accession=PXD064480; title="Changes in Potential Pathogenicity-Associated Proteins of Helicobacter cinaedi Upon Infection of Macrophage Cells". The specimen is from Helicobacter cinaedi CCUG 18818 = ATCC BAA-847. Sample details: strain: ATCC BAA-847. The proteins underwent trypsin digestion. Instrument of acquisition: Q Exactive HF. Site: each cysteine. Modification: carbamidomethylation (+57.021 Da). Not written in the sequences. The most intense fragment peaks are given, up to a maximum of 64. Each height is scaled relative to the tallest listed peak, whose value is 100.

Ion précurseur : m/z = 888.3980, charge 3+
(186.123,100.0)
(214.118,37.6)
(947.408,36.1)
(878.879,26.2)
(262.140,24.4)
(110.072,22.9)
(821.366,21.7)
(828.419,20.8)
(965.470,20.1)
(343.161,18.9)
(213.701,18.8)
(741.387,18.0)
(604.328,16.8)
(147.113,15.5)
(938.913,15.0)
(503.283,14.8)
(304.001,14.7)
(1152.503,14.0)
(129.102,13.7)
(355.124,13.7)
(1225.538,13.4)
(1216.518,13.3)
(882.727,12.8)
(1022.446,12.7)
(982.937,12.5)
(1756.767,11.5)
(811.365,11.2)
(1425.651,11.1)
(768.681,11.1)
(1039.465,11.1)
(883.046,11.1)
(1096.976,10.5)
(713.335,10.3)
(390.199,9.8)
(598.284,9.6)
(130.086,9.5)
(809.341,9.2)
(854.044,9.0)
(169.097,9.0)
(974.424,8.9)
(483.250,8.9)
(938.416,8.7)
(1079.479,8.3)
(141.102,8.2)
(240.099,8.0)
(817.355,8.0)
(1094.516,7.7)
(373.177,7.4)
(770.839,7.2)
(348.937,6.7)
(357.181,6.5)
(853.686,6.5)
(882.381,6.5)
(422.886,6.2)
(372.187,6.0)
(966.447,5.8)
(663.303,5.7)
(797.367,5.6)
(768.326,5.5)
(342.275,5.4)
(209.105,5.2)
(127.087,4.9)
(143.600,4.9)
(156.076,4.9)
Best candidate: NVEQDLAHN[Deamidated]TDTETEHSHTLQDK
Confidence: very strong
Other possibilities: none found
Chemical formula: C108H167N33O46 | Precursor mass error: -0.8 ppm | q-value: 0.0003 | Protein match: Phosphatidate cytidylyltransferase (cdsA, A0AAI8MPL8) | Protein positions: 44-66
Fragment ions: a2 (186.123) | b2 (214.118) | y16++ (947.408) | y15++ (878.879) | y2 (262.140) | immonium H (110.072) | y14++ (821.366) | y7 (828.419) | y8 (965.470) | b3 (343.161) | y6 (741.387) | y5 (604.328) | y1 (147.113) | y16-NH3++ (938.913) | y4 (503.283) | y20-NH3++ (1152.503) | y1-H2O (129.102) | y21++ (1225.538) | y21-H2O++ (1216.518) | prec-NH3+++ (882.727) | b9 (1022.446) | y17++ (982.937) | y15 (1756.767) | y12 (1425.651) | y18++ (1039.465) | y19++ (1096.976) | y12++ (713.335) | y3 (390.199) | y10++ (598.284) | y1-NH3 (130.086) | y17-NH3++ (974.424) | y8++ (483.250) | y16-H2O++ (938.416) | y21+++ (817.355) | y9 (1094.516) | y3-NH3 (373.177) | y13++ (770.839) | prec-H2O+++ (882.381) | y3-H2O (372.187)